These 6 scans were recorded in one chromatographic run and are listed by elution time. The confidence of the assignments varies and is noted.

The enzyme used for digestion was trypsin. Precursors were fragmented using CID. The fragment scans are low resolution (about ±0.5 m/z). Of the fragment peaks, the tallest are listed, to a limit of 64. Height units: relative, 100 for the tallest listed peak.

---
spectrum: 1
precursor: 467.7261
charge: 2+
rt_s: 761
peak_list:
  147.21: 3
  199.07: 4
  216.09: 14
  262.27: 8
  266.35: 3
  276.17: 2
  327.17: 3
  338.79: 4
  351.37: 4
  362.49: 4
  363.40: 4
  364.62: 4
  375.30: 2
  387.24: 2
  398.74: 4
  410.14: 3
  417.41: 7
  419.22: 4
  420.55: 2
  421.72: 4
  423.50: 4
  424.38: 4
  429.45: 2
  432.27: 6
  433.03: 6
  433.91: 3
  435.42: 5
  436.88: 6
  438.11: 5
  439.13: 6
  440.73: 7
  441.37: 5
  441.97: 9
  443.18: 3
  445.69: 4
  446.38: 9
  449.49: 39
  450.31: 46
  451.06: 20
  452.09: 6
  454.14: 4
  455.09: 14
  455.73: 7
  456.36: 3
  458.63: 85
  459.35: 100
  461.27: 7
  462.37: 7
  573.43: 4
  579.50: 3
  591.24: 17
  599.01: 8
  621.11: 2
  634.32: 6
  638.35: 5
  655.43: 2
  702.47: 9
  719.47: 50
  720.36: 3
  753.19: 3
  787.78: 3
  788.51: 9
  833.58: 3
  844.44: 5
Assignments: 147.21 y1; 262.27 y2; 375.30 y3; 462.37 y4; 591.24 y5; 719.47 y6; 833.58 y7; 216.09 b2; 788.51 b7; 573.43 y5-H2O; 702.47 y6-NH3; 327.17 b3-NH3; 455.09 b4-H2O; 456.36 b4-NH3; 655.43 b6-H2O; 458.63 p-H2O++; 720.36 y6 M+1
Call: TNQESLDK
Assignment confidence: 0.95
PTMs: none; Calculated mass: 933.4403 Da; Organism: Butyrivibrio fibrisolvens

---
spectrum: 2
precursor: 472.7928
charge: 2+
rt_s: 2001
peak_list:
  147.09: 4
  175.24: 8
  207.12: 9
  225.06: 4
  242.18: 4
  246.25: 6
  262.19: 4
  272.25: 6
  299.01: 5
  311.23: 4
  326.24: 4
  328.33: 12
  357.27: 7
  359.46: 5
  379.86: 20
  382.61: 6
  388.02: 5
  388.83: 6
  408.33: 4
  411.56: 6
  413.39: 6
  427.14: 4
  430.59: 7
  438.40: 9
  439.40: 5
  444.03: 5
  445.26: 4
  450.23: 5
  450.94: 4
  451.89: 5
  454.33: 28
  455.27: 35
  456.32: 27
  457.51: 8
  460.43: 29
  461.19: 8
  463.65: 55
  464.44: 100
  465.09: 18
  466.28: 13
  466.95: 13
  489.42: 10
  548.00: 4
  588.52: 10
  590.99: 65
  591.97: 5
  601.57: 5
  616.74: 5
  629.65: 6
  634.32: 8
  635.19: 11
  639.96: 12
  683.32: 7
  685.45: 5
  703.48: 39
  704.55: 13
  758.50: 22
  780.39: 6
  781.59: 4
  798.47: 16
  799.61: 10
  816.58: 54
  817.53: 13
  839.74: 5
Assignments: 147.09 y1; 489.42 y5; 588.52 y6; 703.48 y7; 816.58 y8; 357.27 b3; 798.47 b8; 438.40 b4-H2O; 463.65 p-H2O++; 704.55 y7 M+1; 799.61 b8 M+1; 817.53 y8 M+1
Call: KLDVTGALK
Assignment confidence: 0.95
PTMs: none; Calculated mass: 943.5702 Da; Organism: Butyrivibrio fibrisolvens

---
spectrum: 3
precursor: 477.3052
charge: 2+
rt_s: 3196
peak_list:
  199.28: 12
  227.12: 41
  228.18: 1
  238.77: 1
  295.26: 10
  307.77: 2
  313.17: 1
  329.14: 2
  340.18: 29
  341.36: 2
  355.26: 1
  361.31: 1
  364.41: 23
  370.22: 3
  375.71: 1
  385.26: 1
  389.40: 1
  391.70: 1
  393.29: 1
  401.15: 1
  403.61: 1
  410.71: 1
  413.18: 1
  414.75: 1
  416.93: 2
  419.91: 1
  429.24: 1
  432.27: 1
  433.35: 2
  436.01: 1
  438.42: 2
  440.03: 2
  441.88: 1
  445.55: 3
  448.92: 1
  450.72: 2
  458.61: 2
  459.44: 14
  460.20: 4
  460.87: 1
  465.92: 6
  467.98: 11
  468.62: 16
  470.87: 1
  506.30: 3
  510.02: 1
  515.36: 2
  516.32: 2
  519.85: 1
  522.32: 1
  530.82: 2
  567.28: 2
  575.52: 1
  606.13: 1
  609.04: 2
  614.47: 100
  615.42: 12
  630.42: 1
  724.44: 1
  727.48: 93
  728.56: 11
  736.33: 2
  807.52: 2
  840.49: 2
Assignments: no assignments
Call: not identified

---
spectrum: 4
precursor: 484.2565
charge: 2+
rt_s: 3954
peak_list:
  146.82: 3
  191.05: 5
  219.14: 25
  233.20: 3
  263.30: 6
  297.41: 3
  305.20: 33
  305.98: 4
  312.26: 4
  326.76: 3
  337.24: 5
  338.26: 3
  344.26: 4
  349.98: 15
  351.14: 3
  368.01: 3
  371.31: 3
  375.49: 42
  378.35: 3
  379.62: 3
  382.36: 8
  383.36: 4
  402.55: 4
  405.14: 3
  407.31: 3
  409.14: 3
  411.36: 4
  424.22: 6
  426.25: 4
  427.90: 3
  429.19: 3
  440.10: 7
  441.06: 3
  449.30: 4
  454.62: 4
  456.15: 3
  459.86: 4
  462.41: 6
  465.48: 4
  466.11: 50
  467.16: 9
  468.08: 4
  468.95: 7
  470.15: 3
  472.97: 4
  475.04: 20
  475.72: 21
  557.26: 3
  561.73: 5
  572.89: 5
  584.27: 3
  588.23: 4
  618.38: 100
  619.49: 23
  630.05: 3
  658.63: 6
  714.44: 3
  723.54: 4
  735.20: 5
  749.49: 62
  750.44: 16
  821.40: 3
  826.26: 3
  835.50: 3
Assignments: no assignments
Call: none found

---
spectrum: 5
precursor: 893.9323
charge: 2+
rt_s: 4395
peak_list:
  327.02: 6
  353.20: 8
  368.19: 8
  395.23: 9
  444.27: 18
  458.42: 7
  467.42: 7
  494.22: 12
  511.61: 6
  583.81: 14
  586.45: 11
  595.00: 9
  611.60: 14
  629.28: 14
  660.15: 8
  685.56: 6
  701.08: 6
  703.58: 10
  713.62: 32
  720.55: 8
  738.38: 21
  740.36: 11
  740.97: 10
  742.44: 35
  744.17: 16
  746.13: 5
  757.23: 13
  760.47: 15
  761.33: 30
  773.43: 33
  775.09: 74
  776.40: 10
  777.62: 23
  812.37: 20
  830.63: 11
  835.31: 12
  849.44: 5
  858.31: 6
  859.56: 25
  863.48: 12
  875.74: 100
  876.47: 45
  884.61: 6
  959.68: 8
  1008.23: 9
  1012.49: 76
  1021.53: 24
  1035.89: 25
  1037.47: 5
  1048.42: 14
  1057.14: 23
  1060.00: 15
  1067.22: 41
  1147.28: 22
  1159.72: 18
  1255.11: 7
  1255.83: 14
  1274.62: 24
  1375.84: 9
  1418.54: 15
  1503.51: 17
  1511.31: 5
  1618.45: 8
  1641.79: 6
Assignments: no assignments
Call: no reliable match

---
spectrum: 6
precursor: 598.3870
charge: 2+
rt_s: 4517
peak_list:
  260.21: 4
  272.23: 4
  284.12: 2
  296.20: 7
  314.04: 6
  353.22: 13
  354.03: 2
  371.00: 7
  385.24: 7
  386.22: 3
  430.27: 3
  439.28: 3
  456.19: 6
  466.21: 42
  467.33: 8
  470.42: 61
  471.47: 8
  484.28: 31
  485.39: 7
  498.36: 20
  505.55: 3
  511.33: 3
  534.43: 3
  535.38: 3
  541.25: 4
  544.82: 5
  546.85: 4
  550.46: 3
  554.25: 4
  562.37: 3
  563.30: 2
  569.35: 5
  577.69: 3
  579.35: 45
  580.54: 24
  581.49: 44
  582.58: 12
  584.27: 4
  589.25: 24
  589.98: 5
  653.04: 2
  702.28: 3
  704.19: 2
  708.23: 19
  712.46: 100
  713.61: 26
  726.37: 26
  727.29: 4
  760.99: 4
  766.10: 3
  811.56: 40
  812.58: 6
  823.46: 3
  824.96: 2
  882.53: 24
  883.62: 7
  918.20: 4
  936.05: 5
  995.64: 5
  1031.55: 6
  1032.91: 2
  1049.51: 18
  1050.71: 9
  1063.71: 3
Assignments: 260.21 y2; 470.42 y4; 712.46 y6; 811.56 y7; 882.53 y8; 995.64 y9; 498.36 y9++; 385.24 b4; 484.28 b5; 726.37 b7; 823.46 b8; 1049.51 b10; 296.20 b3-H2O; 466.21 b5-H2O; 579.35 b6-H2O; 1031.55 b10-H2O; 569.35 a6; 589.25 p-H2O++; 467.33 b5-H2O M+1; 471.47 y4 M+1; 485.39 b5 M+1; 713.61 y6 M+1; 727.29 b7 M+1; 812.58 y7 M+1; 883.62 y8 M+1
Call: LSIAVLEPLLK
Assignment confidence: 0.99
PTMs: none; Calculated mass: 1194.7588 Da; Organism: Butyrivibrio fibrisolvens